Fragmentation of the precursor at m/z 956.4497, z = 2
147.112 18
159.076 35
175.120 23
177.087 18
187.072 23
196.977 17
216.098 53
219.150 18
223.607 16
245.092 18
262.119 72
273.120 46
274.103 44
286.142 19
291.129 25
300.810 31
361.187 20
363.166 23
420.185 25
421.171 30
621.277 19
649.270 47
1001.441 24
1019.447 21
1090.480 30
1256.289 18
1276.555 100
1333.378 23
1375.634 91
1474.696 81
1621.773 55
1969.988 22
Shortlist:
1. GYSFGHPSSVAGEVVFNTG 90%
Elemental formula: C86H122N22O28
Monoisotopic mass: 1910.8799 Da
Error: +2.6 ppm
Cleavages seen: 8 of 18
Protein's organism: Rattus norvegicus
Peptide ends: one end was not made by the enzyme
Stretches of unproven order: G1-H6, P7-V10, G12-E13, T18-G19
Marked peaks: 1276.555 -> b13 | 1375.634 -> b14 | 1474.696 -> b15 | 262.119 -> int(FN) | 1621.773 -> b16 | 216.098 -> int(NT) | 649.270 -> b6 | 273.120 -> y3-H2O | 274.103 -> y3-NH3 | 159.076 -> y2-H2O | 421.171 -> y4-NH3 | 1090.480 -> b11 | 420.185 -> y4-H2O | 291.129 -> y3 | 1001.441 -> b10-H2O | 187.072 -> int(GE) | 363.166 -> int(FNT) | 1019.447 -> b10 | 361.187 -> int(VFN) | 621.277 -> a6 | 177.087 -> y2

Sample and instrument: The sample was taken from Rattus norvegicus. Enzyme used for proteolysis: trypsin. Tandem mass spectra were obtained on Q Exactive by means of HCD fragmentation.